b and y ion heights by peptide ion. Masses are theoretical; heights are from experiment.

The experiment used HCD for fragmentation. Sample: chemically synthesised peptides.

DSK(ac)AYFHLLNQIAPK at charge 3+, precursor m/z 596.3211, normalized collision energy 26
147.113 5 y1
203.066 8 b2
244.166 35 y2
315.203 10 y3
373.172 15 b3
428.287 1 y4
444.209 4 b4
446.203 4 b7 2+
517.311 14 y9 2+
556.345 2 y5
590.846 14 y10 2+
616.309 4 b10 2+
670.388 14 y6
672.377 35 y11 2+
680.338 6 b11 2+
707.896 100 y12 2+
783.472 16 y7
792.948 43 y13 2+
836.464 4 y14 2+
896.556 9 y8
1033.615 4 y9
1117.568 1 b9
1180.684 1 y10

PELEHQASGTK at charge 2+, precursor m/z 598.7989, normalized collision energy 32
147.113 23 y1
227.103 100 b2
340.187 30 b3
364.688 13 y7 2+
392.214 19 y4
463.251 26 y5
469.229 17 b4
485.751 27 y9 2+
550.273 45 y10 2+
591.310 27 y6
728.369 75 y7
805.384 12 b7
857.411 39 y8
970.495 79 y9
1099.538 20 y10

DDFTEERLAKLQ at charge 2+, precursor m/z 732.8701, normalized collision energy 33
147.076 100 y1
231.061 33 b2
260.160 58 y2
378.130 12 b3
388.255 20 y3
429.264 3 y7 2+
447.185 4 b7 2+
459.293 5 y4
479.177 7 b4
493.785 2 y8 2+
503.727 2 b8 2+
539.246 2 b9 2+
544.309 10 y9 2+
572.377 2 y5
603.293 4 b10 2+
608.220 2 b5
617.843 25 y10 2+
659.836 53 b11 2+
675.357 10 y11 2+
728.478 8 y6
737.262 1 b6
857.520 14 y7
893.364 11 b7
986.563 17 y8
1006.448 8 b8
1077.485 31 b9
1087.611 21 y9
1205.580 32 b10
1234.679 4 y10
1318.664 5 b11

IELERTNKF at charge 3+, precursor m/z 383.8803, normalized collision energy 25
166.086 9 y1
243.134 16 b2
294.181 4 y2
333.190 2 y5 2+
371.708 6 b6 2+
397.711 5 y6 2+
454.253 77 y7 2+
518.775 100 y8 2+
665.373 2 y5
742.409 4 b6
794.416 5 y6

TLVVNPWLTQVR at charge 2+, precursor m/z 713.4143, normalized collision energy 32
175.119 6 y1
215.139 76 b2
274.187 2 y2
314.207 44 b3
402.246 4 y3
413.276 6 b4
450.259 18 y7 2+
503.294 13 y4
507.280 3 y8 2+
527.319 2 b5
616.378 11 y5
802.457 9 y6
899.510 100 y7
1013.553 55 y8
1112.621 38 y9
1211.690 15 y10

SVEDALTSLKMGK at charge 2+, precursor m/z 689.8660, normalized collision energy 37
147.113 63 y1
187.108 100 b2
204.134 38 y2
316.150 14 b3
335.175 40 y3
431.177 11 b4
463.270 42 y4
502.214 10 b5
576.354 22 y5
663.386 49 y6
764.433 69 y7
1063.582 26 y10
1192.624 27 y11

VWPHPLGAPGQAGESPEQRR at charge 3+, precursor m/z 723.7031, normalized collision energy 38
175.119 12 y1
286.155 11 b2
386.707 3 y6 2+
459.279 4 y3
656.324 20 y12 2+
685.374 2 y5
691.842 3 y13 2+
720.353 19 y14 2+
772.406 4 y6
776.895 12 y15 2+
825.421 100 y16 2+
893.951 5 y17 2+
942.477 9 y18 2+
958.470 2 y8
1311.640 3 y12

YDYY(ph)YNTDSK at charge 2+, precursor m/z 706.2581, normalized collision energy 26
147.113 4 y1
234.145 21 y2
279.098 41 b2
349.172 4 y3
442.161 12 b3
450.219 9 y4
564.262 17 y5
567.213 100 y8 2+
624.726 11 y9 2+
685.191 14 b4
727.326 42 y6
848.254 3 b5
970.355 57 y7
1133.419 62 y8
1248.446 33 y9

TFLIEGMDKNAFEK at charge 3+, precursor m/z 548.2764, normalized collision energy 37
147.113 43 y1
249.123 100 b2
276.155 26 y2
362.207 14 b3
368.703 3 y6 2+
423.224 22 y3
426.217 8 y7 2+
491.737 7 y8 2+
494.261 22 y4
520.247 29 y9 2+
584.769 36 y10 2+
608.304 41 y5
641.311 37 y11 2+
697.853 12 y12 2+
736.399 36 y6
851.426 36 y7
982.466 13 y8
1039.488 71 y9
1168.530 58 y10
1281.614 4 y11

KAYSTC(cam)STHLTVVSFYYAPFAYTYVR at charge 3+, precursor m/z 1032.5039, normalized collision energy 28
175.119 14 y1
200.139 4 b2
508.764 10 y8 2+
518.729 16 b9 2+
538.298 4 y4
544.282 4 y9 2+
575.271 16 b10 2+
625.795 35 b11 2+
675.330 16 b12 2+
701.362 10 y5
724.864 16 b13 2+
768.380 10 b14 2+
772.399 10 y6
841.914 10 b15 2+
899.393 6 b8
919.467 10 y7
923.446 12 b16 2+
1004.977 10 b17 2+
1016.520 100 y8
1040.496 4 b18 2+
1087.557 41 y9
1149.536 4 b10
1250.620 41 y10
1413.684 20 y11
1560.752 8 y12
1647.784 14 y13
1746.853 6 y14

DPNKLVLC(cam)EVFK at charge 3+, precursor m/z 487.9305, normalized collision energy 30
147.113 20 y1
213.087 7 b2
284.658 9 b5 2+
294.181 31 y2
341.665 12 y5 2+
393.250 15 y3
398.207 13 y6 2+
455.225 30 b4
504.283 9 y8 2+
522.292 37 y4
568.309 59 b5
667.377 49 b6
682.323 100 y5
780.461 10 b7
795.407 99 y6
894.475 21 y7
1007.559 6 y8

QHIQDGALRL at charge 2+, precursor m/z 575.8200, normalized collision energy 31
266.125 23 b2
379.209 15 b3
401.287 5 y3
510.273 29 b9 2+
511.791 30 y9 2+
529.346 54 y5
644.373 32 y6
772.431 100 y7
885.515 98 y8

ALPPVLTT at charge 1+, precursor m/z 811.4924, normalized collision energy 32
185.128 2 b2
282.181 1 b3
478.302 3 b5
530.318 4 y5
591.386 5 b6
627.371 100 y6
692.434 2 b7

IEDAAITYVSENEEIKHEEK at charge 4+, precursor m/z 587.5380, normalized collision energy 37
147.113 51 y1
243.134 29 b2
276.155 28 y2
358.161 26 b3
405.198 17 y3
429.198 16 b4
500.235 63 b5
542.257 56 y4
545.262 4 y13 3+
578.286 34 y9 2+
613.319 10 b6
642.807 22 y10 2+
670.352 51 y5
686.323 100 y11 2+
691.332 7 b18 3+
714.367 8 b7
735.857 38 y12 2+
783.436 29 y6
877.430 5 b8
912.479 27 y7
1041.521 13 y8
1155.564 15 y9
1284.607 5 y10
1371.639 19 y11